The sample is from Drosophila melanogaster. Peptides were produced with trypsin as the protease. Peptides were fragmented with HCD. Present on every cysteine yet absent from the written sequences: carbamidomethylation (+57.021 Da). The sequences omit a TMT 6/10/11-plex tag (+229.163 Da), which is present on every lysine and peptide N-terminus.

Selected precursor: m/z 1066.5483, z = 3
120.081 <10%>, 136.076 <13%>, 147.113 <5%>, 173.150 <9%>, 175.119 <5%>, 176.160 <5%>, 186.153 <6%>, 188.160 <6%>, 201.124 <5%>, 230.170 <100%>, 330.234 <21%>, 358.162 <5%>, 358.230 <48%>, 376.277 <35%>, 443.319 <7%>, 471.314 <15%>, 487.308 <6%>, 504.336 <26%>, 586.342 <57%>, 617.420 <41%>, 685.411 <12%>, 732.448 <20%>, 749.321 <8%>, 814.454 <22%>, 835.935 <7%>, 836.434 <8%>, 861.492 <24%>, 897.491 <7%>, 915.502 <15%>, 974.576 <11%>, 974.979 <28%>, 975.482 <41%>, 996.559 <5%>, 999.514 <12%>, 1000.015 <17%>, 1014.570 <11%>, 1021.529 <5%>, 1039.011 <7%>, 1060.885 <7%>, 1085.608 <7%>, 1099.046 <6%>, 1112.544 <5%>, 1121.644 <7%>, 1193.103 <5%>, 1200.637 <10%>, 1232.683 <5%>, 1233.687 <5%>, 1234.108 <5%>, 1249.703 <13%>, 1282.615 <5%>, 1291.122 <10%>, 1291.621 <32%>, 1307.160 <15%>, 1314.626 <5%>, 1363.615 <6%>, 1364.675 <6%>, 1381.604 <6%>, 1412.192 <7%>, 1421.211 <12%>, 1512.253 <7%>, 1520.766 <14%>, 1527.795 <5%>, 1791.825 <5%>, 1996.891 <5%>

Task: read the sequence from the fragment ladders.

The 3+ precursor at m/z 1066.5483 corresponds to a neutral mass of 3196.623 Da.

We read the y series from the C-terminus, starting from water plus a proton (19.018):
y1 376.277: +357.259 = K(+229.16)
y2 504.336: +128.059 = Q
y3 617.420: +113.084 = L/I
y4 732.448: +115.028 = D
y5 861.492: +129.044 = E
y6 974.576: +113.084 = L/I
y7 1121.644: +147.068 = F
y8 1249.703: +128.059 = Q
y10 1527.795: +278.092 = a gap, perhaps D + Y, or F + M, or M + M(+15.99)
Intact peptide (MH+) less the final y ion: 1669.84 = an open gap

b ladder, starting at 1.007 for a proton, read from the N-terminus:
b1 358.230: +357.223 = Q with the terminal +229.16
b2 471.314: +113.084 = L/I
b3 586.342: +115.028 = D
b4 685.411: +99.069 = V
b5 814.454: +129.043 = E
b6 915.502: +101.048 = T
b7 1014.570: +99.068 = V
b8 1085.608: +71.038 = A
b9 1200.637: +115.029 = D

From b 1200.637, y 1527.795 and the neutral mass: 470.21 = an open gap

The steps fix QLDVETVAD[470.21 Da][278.092 Da]QFLEDLQK, where a mass stands for residues that they leave open. Each L may be isoleucine.

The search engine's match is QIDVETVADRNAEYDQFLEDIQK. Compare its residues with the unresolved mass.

RNAE weighs 470.224, for the gap of 470.21.
YD weighs 278.090, for the gap of 278.092.
Total: 3196.629 Da calculated, 3196.623 Da from the precursor.

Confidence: 99%
Peak annotations: 230.170 whole tag, 586.342 b3, 358.230 b1, 617.420 y3, 975.482 b15²⁺ iso1, 376.277 y1, 974.979 b15²⁺, 504.336 y2, 861.492 y5, 814.454 b5, 330.234 a1, 732.448 y4, 1000.015 y14²⁺ iso1, 471.314 b2, 915.502 b6, 136.076 immonium Y, 1249.703 y8, 999.514 y14²⁺, 685.411 b4, 1014.570 b7, 974.576 y6, 120.081 immonium F, 1291.122 b20²⁺, 1200.637 b9, 836.434 b13²⁺ iso1, 1039.011 b16²⁺, 1121.644 y7, 835.935 b13²⁺, 1060.885 precursor-NH3³⁺, 1085.608 b8, 443.319 a2, 897.491 b6-H2O, 1412.192 y22-NH3²⁺, 487.308 y2-NH3, 1112.544 b17²⁺, 996.559 b7-H2O, 201.124 TV internal, 1282.615 b20-NH3²⁺, 1233.687 y8-NH3 iso1, 1527.795 y10, 1232.683 y8-NH3, 358.162 LED internal